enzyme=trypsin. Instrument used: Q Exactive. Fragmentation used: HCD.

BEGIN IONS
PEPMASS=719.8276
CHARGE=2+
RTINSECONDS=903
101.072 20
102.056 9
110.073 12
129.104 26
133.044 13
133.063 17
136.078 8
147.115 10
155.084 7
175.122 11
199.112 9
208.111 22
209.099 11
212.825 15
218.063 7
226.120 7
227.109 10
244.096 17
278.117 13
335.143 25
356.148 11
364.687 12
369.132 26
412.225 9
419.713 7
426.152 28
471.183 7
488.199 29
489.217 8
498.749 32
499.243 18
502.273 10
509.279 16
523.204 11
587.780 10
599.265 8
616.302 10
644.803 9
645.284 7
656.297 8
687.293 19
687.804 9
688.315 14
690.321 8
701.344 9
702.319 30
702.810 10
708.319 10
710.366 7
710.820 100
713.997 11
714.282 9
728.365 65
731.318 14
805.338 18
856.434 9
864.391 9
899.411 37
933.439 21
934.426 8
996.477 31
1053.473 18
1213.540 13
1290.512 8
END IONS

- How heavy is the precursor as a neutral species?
  Take the m/z, subtract 1.00728, multiply what remains by 2, and you get 1437.641 Da.

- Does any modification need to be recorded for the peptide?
  Yes; carbamidomethylation on C3.

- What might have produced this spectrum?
  1. QPC[+57.0215]GPPADKPEEN (very high, 99%)

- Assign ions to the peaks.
  101.072 = a1 | 102.056 = imm(E) | 133.044 = imm(C(cam)) | 133.063 = y1 | 155.084 = internal GP | 208.111 = b2-H2O | 226.120 = b2 | 244.096 = y2-H2O | 356.148 = internal PEE | 426.152 = b4-NH3 | 488.199 = y4 | 523.204 = b5-NH3 | 599.265 = y5-NH3 | 616.302 = y5 | 645.284 = b12-NH3++ | 708.319 = b7 | 710.820 = p-H2O++ | 714.282 = y6-NH3 | 731.318 = y6 | 805.338 = b8-H2O | 899.411 = y8 | 933.439 = b9-H2O | 934.426 = b9-NH3 | 996.477 = y9 | 1053.473 = y10

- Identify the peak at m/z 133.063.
  m/z 133.063 is identified as y1, representing the last residue (N), charge 1+.

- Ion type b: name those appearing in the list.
  b2 and b7.